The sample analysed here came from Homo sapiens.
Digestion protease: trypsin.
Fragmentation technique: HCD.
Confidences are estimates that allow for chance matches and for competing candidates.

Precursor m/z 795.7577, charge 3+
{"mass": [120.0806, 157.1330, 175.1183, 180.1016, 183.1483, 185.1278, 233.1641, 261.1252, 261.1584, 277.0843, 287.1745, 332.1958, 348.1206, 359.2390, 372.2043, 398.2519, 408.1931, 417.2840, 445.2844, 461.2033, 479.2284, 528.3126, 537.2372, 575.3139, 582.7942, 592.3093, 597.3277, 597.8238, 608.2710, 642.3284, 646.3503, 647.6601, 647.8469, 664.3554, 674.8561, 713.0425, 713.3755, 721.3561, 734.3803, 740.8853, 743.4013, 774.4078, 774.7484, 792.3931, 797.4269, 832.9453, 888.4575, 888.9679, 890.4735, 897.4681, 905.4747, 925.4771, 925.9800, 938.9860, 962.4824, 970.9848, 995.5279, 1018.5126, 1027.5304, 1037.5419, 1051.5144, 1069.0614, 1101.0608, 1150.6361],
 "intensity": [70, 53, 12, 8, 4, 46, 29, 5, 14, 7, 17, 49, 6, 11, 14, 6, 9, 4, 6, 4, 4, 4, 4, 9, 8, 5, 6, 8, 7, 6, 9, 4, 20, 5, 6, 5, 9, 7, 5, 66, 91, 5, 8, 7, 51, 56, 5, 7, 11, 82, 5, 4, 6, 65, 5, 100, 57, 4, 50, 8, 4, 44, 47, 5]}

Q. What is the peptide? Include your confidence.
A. ALFLM[+15.9949]EAIWTRFFPASEALR - good

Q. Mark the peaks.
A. y_1 175.12, y_3 359.24, y_5 575.31, y_6 646.35, y_7 743.40, y_7++ 372.20, y_8 890.47, y_9 1037.54, y_10++ 597.33, y_11++ 647.85, y_12++ 740.89, y_13++ 797.43, y_14++ 832.95, y_15++ 897.47, y_16++ 970.98, y_17++ 1027.53, y_18++ 1101.06, y_18+++ 734.38, b_2 185.13, b_3 332.20, b_4 445.28, b_5 592.31, b_6 721.36, b_7 792.39, b_8 905.47, b_11++ 674.86, y_15-H2O++ 888.46, y_16-CH4SO++ 938.99, y_17-CH4SO++ 995.53, y_17-H2O++ 1018.51, y_18-CH4SO++ 1069.06, b_5-CH4SO 528.31, a_2 157.13, a_4 417.28, LF-CO internal 233.16, LM[+15.9949] internal 261.13, LF internal 261.16, M[+15.9949]E internal 277.08, M[+15.9949]EA internal 348.12, FLM[+15.9949] internal 408.19, LM[+15.9949]EA internal 461.20, FLM[+15.9949]E internal 537.24, F immonium 120.08, y_10++ isotope 597.82